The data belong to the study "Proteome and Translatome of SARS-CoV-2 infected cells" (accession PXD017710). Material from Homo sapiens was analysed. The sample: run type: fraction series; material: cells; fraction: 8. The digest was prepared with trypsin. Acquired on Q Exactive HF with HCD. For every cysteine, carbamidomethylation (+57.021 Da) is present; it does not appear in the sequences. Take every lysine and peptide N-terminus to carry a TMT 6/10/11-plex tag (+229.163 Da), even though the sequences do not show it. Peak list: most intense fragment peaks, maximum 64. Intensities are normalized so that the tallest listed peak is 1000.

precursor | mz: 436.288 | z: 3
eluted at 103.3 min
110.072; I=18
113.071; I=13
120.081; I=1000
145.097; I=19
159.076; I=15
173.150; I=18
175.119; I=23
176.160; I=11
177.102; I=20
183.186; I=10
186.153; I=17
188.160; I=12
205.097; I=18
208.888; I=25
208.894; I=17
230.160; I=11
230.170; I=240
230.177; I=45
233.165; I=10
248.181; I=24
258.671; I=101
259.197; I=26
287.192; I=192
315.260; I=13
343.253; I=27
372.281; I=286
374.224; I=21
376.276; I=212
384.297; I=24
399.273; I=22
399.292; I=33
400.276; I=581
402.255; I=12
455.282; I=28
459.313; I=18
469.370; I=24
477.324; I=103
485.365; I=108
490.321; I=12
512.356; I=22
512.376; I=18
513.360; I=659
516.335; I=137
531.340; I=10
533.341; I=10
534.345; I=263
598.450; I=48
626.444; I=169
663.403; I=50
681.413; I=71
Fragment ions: 120.081 [immonium F]; 159.076 [internal GT]; 177.102 [internal FG-CO]; 205.097 [internal FG]; 230.160 [y2-H2O^2+]; 230.170 [tag ion]; 258.671 [y3-H2O^2+]; 259.197 [a1]; 287.192 [b1]; 372.281 [a2]; 376.276 [y1]; 400.276 [b2]; 459.313 [y2-H2O]; 477.324 [y2]; 485.365 [a3]; 513.360 [b3]; 516.335 [y3-H2O]; 534.345 [y3]; 598.450 [a4]; 626.444 [b4]; 663.403 [y4-H2O]; 681.413 [y4]
Candidate peptides:
1) GILLFGTK, probability 99%
Molecular formula: C57[13C]8H109N11[15N]2O14 | Share of listed intensity explained: 89% | Bond coverage: 7 of 7 | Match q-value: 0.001 | Source protein: Very long-chain specific acyl-CoA dehydrogenase, mitochondrial (ACADVL, P49748) | Taxon: Homo sapiens | Measured neutral mass: 1305.842 Da